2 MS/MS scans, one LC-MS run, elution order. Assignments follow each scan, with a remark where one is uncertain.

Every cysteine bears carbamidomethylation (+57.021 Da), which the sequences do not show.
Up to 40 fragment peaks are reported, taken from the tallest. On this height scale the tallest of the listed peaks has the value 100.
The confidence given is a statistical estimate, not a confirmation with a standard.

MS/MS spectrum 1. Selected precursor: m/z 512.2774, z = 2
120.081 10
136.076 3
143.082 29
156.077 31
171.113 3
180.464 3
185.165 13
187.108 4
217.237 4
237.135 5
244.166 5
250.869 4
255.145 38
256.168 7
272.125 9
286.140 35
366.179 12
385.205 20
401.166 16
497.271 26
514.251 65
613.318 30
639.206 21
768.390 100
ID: unidentified

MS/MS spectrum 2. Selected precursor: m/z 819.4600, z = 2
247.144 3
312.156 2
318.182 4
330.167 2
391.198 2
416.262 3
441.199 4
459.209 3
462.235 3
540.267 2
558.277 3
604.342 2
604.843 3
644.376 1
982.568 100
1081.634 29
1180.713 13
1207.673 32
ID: NLTEVVPQLLDQLR
Match probability: 90%
Also possible: none
Mods: none; Explained intensity: 73%; Protein: Laminin subunit alpha-4 (LAMA4, Q16363); Order taken from the database: N1-E4, P7-L9, L10-D11, Q12-R14
What each peak is:
- b3-NH3, 312.16
- int TEV, 330.17
- y3, 416.26
- b4-NH3, 441.20
- b5-NH3, 540.27
- y5, 644.38
- y8, 982.57
- y9, 1081.63
- y10, 1180.71

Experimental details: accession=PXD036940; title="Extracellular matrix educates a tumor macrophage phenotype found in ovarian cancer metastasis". The origin of the sample is Homo sapiens. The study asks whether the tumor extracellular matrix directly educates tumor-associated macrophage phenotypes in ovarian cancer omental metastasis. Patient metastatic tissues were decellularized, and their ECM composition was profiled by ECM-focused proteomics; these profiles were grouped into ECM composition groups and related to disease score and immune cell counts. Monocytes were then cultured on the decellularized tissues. The sample: clinical group: ovarian cancer metastasis; extract: ECM enrichment, urea solubilization, trypsin digest. The protease here was trypsin. Recorded on Q Exactive.